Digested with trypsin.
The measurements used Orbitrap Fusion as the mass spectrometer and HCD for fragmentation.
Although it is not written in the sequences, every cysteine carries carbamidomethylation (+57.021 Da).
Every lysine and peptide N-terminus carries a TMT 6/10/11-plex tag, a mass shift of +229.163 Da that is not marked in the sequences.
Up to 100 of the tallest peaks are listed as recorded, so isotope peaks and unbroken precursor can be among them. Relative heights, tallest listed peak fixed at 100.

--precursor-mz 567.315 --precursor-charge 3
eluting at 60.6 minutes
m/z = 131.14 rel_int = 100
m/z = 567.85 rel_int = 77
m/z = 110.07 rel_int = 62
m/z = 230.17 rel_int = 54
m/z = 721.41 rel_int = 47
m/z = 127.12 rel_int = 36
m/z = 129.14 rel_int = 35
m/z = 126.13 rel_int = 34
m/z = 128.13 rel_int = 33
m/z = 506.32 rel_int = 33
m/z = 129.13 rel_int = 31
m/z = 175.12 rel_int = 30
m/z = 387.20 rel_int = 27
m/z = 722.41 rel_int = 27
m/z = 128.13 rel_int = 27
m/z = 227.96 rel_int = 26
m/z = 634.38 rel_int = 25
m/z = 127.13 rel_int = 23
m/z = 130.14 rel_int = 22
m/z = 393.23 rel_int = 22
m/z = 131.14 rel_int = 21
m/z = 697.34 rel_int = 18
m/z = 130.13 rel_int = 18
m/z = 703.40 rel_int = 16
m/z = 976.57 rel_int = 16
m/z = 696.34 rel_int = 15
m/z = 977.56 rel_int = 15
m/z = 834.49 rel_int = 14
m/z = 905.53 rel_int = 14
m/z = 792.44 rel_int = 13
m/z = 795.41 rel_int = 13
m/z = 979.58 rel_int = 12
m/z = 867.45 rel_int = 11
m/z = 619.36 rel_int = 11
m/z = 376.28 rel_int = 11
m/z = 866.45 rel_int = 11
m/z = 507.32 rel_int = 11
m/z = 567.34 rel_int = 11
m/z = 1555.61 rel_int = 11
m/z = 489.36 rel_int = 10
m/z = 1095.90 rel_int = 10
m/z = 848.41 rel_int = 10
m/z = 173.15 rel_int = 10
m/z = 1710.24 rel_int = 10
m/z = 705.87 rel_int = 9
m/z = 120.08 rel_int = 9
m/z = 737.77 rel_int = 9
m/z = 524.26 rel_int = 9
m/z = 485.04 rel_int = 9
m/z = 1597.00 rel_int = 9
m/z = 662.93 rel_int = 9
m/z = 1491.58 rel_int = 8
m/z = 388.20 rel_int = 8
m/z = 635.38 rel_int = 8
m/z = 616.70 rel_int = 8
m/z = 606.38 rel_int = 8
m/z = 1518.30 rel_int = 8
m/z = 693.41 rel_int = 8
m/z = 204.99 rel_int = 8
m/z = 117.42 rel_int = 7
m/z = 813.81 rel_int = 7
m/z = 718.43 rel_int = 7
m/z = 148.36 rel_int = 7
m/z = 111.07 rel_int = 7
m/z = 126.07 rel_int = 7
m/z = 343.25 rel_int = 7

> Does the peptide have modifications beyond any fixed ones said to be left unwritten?
No, none to report.

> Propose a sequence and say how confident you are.
1) YLQSLAVATHPDR (confident)

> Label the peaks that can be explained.
y(1): 175.12
y(3): 387.20
y(4): 524.26
y(6): 696.34
y(7): 795.41
y(8): 866.45
b(1): 393.23
b(2): 506.32
b(3): 634.38
b(4): 721.41
b(5): 834.49
b(6): 905.53
b(4)-H2O: 703.40
a(3): 606.38
a(4): 693.41
imm(H): 110.07
whole tag: 230.17
reporter ion: 126.13
reporter ion: 127.12
reporter ion: 127.13
reporter ion: 128.13
reporter ion: 128.13
reporter ion: 129.13
reporter ion: 129.14
reporter ion: 130.13
reporter ion: 130.14
reporter ion: 131.14
reporter ion: 131.14
imm(H) M+1: 111.07
y(3) M+1: 388.20
b(2) M+1: 507.32
b(3) M+1: 635.38
b(4) M+1: 722.41
y(8) M+1: 867.45